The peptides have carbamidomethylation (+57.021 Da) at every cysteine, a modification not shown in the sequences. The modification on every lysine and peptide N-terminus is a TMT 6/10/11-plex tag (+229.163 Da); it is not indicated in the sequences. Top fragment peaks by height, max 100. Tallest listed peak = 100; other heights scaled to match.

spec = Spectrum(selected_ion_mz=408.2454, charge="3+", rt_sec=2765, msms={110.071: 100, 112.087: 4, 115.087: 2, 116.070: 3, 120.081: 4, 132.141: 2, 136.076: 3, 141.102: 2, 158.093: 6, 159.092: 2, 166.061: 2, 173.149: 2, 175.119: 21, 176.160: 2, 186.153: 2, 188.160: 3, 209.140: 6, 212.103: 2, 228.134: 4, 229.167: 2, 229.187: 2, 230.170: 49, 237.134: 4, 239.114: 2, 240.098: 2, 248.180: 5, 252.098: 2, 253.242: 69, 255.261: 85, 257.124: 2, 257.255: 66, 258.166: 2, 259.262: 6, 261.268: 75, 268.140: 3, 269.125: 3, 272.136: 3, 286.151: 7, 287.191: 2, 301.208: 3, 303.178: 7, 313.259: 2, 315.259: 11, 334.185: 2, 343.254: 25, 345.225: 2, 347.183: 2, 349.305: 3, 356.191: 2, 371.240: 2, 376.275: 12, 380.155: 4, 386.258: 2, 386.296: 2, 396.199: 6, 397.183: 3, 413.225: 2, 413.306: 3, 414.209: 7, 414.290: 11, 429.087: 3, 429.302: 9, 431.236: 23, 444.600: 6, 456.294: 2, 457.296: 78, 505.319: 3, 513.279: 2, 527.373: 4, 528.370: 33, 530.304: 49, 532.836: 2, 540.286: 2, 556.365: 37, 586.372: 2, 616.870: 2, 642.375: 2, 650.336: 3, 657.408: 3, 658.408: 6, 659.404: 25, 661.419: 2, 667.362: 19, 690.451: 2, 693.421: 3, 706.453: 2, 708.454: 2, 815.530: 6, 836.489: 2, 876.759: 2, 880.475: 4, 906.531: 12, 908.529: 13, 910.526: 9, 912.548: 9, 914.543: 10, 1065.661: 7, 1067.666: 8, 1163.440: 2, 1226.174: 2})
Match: INVHVQQR (high)
Mods: only the fixed ones
Molecular formula: C50[13C]4H92N17[15N]O14
Calculated mass: 1221.7145 Da
Error: -0.1 ppm
Backbone bonds with an ion: 7 of 7
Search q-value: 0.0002
From protein: beta-N-acetylhexosaminidase (MGAL_10B016624, A0A8B6DL57)
Position in protein: 379-386
Neutral mass: 1221.714 Da
Residues the ladder does not order: none
Peak identities: Imm-H (110.071), Imm-R-NH3 (112.087), y(1)-NH3 (158.093), y(1) (175.119), VH-CO internal (209.140), VQ internal (228.134), whole tag (230.170), VH internal (237.134), QQ internal (257.124), y(2)-NH3 (286.151), y(2) (303.178), a(1) (315.259), y(5)^2 (334.185), b(1) (343.254), VQQ internal (356.191), y(3)-H2O (413.225), y(3)-NH3 (414.209), a(2) (429.302), y(3) (431.236), b(2) (457.296), y(4)-NH3 (513.279), a(3) (528.370), y(4) (530.304), b(3) (556.365), y(5)-NH3 (650.336), y(5) (667.362), b(4) (693.421), y(7) (880.475)

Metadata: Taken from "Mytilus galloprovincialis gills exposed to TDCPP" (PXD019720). The sample originates from Mytilus galloprovincialis. Experimental condition: run type: fraction series; material: gills; mixed conditions: control, solvent control (acetone) and TDCPP 10 µg/L at 7 and 28 days; extract: high pH reversed-phase peptide fraction; fraction: fraction 6. The proteins had been digested by trypsin. Data acquired on LTQ Orbitrap Elite.